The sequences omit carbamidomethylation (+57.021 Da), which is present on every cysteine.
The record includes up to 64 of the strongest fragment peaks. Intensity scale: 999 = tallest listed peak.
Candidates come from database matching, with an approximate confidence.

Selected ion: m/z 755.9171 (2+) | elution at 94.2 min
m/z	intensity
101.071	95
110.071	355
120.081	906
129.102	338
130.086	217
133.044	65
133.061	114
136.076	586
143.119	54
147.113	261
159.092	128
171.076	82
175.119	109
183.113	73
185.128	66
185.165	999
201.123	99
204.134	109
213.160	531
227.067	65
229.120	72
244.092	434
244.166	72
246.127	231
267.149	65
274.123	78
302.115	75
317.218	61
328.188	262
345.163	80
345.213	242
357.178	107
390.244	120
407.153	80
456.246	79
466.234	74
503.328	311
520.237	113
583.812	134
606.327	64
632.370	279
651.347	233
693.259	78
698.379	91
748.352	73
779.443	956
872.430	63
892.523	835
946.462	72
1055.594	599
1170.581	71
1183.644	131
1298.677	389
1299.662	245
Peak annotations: {"147.113": "y1 +K", "390.244": "y3 +SR", "503.328": "y4 +L", "632.370": "y5 +E", "779.443": "y6 +F", "892.523": "y7 +I", "1055.594": "y8 +Y", "1183.644": "y9 +Q", "1298.677": "y10 +D", "213.160": "b2 +VL", "328.188": "b3 +D", "456.246": "b4 +Q", "129.102": "y1-H2O", "130.086": "y1-NH3", "583.812": "y9-NH3++", "185.165": "a2", "183.113": "int. LS-H2O", "201.123": "int. LS", "229.120": "int. LD", "244.092": "int. DQ", "357.178": "int. LDQ", "407.153": "int. DQY", "520.237": "int. LDQY", "101.071": "immonium Q", "120.081": "immonium F", "136.076": "immonium Y"}
Sequence: VLDQYIFELSRK (confidence 99%)
Error: +0.3 ppm
Cleavages seen: 9 of 11
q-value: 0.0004
Protein match: Vitamin D-binding protein (GC, Q3MHN5)
Protein positions: 341-352
Observed mass: 1509.820 Da
Order taken from the database: V1-L2, S10-R11

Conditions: Organisms in this study: Homo sapiens and Mus musculus. The sample: material: exosomes from cell culture supernatant; extract: sequential ultracentrifugation, tryptic digest. Digestion was done with trypsin. Peptides were fragmented with HCD.